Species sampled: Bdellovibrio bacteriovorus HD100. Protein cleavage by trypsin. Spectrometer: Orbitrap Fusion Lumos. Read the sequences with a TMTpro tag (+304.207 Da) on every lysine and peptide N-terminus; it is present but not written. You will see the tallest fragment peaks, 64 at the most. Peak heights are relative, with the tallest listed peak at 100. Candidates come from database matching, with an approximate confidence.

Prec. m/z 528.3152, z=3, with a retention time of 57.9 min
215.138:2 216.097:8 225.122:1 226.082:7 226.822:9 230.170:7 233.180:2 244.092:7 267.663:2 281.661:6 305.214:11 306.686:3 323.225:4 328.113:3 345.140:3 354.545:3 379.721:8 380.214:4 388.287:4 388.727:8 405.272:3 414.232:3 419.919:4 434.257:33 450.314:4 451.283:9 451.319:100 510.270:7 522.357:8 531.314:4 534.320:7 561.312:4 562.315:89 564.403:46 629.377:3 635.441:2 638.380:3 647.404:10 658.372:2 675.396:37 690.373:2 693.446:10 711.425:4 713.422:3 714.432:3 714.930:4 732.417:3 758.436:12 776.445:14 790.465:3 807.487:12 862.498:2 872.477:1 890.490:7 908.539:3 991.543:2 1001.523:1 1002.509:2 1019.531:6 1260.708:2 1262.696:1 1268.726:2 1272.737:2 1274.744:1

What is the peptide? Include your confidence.
EQLTNELK - very high, 99%

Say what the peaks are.
451.319 y1; 564.403 y2; 693.446 y3; 807.487 y4; 908.539 y5; 434.257 b1; 562.315 b2; 675.396 b3; 776.445 b4; 890.490 b5; 1019.531 b6; 790.465 y4-NH3; 658.372 b3-NH3; 758.436 b4-H2O; 872.477 b5-H2O; 1001.523 b6-H2O; 1002.509 b6-NH3; 534.320 a2; 647.404 a3; 862.498 a5; 991.543 a6; 215.138 internal LT; 216.097 internal TN; 226.082 internal NE-H2O; 244.092 internal NE; 345.140 internal TNE; 305.214 whole tag